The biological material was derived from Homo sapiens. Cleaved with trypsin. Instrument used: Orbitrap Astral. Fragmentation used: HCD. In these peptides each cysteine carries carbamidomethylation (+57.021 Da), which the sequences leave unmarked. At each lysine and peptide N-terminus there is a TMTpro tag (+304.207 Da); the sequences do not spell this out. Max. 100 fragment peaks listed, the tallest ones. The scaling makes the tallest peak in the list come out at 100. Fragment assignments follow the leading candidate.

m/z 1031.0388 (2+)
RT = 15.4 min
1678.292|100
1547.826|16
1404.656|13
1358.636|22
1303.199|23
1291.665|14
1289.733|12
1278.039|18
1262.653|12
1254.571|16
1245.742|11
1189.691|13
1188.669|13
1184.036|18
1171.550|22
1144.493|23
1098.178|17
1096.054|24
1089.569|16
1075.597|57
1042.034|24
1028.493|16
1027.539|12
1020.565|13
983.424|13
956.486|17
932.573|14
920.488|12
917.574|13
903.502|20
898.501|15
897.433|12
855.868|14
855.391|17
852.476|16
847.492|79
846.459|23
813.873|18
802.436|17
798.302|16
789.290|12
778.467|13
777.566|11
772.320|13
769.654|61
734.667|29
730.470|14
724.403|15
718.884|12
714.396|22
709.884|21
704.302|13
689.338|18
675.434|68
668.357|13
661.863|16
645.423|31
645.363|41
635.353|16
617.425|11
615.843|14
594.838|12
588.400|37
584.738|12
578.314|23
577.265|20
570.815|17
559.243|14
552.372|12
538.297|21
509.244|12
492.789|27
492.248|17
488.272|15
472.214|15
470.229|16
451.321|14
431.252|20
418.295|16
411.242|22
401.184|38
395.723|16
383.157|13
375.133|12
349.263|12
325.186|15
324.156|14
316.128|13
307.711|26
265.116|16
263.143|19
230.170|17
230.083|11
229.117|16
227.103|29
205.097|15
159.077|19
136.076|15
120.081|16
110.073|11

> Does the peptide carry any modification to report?
The answer is no.

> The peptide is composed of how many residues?
Residue count: 17.

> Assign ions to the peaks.
263.143: y2
418.295: b1
588.400: b3
675.434: b4
847.492: b6
1075.597: b8
1188.669: b9
1289.733: b10
509.244: y4-H2O
855.391: y8-H2O
136.076: Imm-Y

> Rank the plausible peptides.
LGISGDIDLTSASYTMI 99%

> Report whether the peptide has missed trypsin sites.
It has none.